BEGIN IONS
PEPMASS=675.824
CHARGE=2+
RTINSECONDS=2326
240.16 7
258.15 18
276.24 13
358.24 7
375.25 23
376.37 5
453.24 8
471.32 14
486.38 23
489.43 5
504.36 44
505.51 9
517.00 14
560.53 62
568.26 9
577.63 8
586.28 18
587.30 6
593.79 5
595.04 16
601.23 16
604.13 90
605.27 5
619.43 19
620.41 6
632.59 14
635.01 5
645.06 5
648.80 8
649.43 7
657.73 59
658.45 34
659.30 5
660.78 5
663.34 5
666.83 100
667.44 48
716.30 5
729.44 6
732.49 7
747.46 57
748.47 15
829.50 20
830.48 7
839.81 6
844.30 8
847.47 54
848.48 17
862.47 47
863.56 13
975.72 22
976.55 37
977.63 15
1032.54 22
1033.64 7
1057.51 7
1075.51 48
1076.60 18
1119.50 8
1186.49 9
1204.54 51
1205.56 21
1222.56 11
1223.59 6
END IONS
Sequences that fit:
1) SGSSGLDKDEVEK [99%]
Mods: none
Elemental formula: C54H91N15O25
Intensity explained: 77%
Cleavages seen: 12 of 12
Peptide ends: one end was not made by the enzyme
Order not fixed by the main ion series: none
Assigned peaks: 666.83 = prec-H2O^2, 604.13 = y11^2, 560.53 = y10^2, 747.46 = y6, 847.47 = b9, 1204.54 = b12, 1075.51 = b11, 862.47 = y7, 504.36 = y4, 976.55 = b10, 486.38 = y4-H2O, 375.25 = y3, 1032.54 = y9, 975.72 = y8, 1205.56 = b12 M+1, 829.50 = b9-H2O, 619.43 = y5, 1076.60 = b11 M+1, 258.15 = y2-H2O, 586.28 = b7-H2O, 848.48 = b9 M+1, 595.04 = y11-H2O^2, 748.47 = y6 M+1, 977.63 = b10 M+1, 471.32 = b6-H2O, 517.00 = y9^2, 632.59 = y12^2, 276.24 = y2, 863.56 = y7 M+1, 505.51 = y4 M+1, 1186.49 = b12-H2O, 1119.50 = y10, 1033.64 = y9 M+1, 1057.51 = b11-H2O, 732.49 = b8, 620.41 = y5 M+1, 729.44 = y6-H2O, 376.37 = y3 M+1, 489.43 = b6

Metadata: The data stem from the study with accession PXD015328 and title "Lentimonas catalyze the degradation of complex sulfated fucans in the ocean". The study examines how the marine verrucomicrobium Lentimonas sp. CC4 degrades complex sulfated fucans from brown algae using a large plasmid carrying many glycoside hydrolases and sulfatases. Proteomes were compared across cultures grown in minimal medium on different carbon sources (iota-carrageenan, galactose, fucose, and sulfated fucans from two algae), in triplicate. Experimental condition: organism: Lentimonas sp; material: cells; extract: soluble proteins, in-gel tryptic digest. Enzyme: trypsin. Note that the data were acquired on LTQ Orbitrap with CID fragmentation. MS2 resolution: low (0.5 m/z tolerance).